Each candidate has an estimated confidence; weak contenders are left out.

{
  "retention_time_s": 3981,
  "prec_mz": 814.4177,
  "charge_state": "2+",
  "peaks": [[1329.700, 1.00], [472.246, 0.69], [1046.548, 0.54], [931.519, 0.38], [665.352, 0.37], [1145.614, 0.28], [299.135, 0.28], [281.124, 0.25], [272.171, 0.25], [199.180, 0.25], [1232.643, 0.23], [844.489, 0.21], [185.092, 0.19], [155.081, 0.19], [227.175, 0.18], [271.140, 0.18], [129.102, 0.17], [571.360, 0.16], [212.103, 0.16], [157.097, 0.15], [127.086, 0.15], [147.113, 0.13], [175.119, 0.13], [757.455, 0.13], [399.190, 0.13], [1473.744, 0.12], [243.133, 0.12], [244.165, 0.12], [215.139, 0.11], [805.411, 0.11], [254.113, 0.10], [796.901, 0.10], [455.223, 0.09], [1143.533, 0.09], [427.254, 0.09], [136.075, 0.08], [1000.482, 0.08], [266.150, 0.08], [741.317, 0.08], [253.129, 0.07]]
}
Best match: GPGSPSVDSSSVVTVPR (99%)
Molecular formula: C68H114N20O26 | Calculated monoisotopic mass: 1626.8213 Da | Precursor error: -0.3 ppm | Matched intensity: 68% | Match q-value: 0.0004 | From protein: FHF complex subunit HOOK-interacting protein 1B (Fhip1b, Q3U2I3) | Position in protein: 479-495 | Residues whose order the peaks leave open: G1-P2, S11-V12, V13-V15
Ions assigned: 175.119 [y(1)], 272.171 [y(2)], 571.360 [y(5)], 757.455 [y(7)], 844.489 [y(8)], 931.519 [y(9)], 1046.548 [y(10)], 1145.614 [y(11)], 1232.643 [y(12)], 1329.700 [y(13)], 665.352 [y(13)^2], 1473.744 [y(15)], 155.081 [b(2)], 212.103 [b(3)], 299.135 [b(4)], 281.124 [b(4)-H2O], 127.086 [a(2)], 271.140 [a(4)], 805.411 [parent-H2O^2], 157.097 [internal-SP-CO], 185.092 [internal-SP], 399.190 [internal-PSVD]

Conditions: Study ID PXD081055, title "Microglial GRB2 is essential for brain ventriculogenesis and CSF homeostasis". Sample from Mus musculus. Sample details: material: whole brain; genotype: microglia-specific Grb2 knockout (Cx3cr1-Cre Grb2 fl/fl); health: hydrocephalus. enzyme=trypsin. Spectra from Q Exactive Plus, fragmentation method HCD.